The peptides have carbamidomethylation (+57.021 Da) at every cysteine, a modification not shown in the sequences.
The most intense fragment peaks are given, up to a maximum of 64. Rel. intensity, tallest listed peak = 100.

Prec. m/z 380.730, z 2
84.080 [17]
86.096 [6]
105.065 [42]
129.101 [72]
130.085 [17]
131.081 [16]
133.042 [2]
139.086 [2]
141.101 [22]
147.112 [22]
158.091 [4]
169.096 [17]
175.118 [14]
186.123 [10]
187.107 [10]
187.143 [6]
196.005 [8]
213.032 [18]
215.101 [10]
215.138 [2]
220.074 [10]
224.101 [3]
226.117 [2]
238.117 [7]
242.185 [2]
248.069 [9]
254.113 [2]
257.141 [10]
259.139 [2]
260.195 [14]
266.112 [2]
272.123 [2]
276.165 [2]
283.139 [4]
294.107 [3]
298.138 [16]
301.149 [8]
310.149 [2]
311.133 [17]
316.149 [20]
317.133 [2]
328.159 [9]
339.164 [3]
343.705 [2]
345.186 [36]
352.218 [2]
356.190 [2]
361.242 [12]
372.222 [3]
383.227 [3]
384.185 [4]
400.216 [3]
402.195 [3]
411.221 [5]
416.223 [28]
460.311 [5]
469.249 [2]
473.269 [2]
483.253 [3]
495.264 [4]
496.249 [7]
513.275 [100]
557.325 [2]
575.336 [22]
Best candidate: GKDVTIK (firm)
Share of listed intensity explained: 39%
Bond coverage: 6 of 6
Ions assigned: 147.112 y1; 260.195 y2; 361.242 y3; 460.311 y4; 575.336 y5; 352.218 y6 2+; 186.123 b2; 301.149 b3; 400.216 b4; 129.101 y1-H2O; 130.085 y1-NH3; 242.185 y2-H2O; 557.325 y5-H2O; 343.705 y6-NH3 2+; 169.096 b2-NH3; 283.139 b3-H2O; 483.253 b5-H2O; 372.222 a4; 298.138 int DVT-H2O; 316.149 int DVT; 84.080 imm K-NH3; 86.096 imm L/I

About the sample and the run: The proteins underwent trypsin digestion. Tandem mass spectra were obtained on Orbitrap Fusion Lumos by means of HCD fragmentation.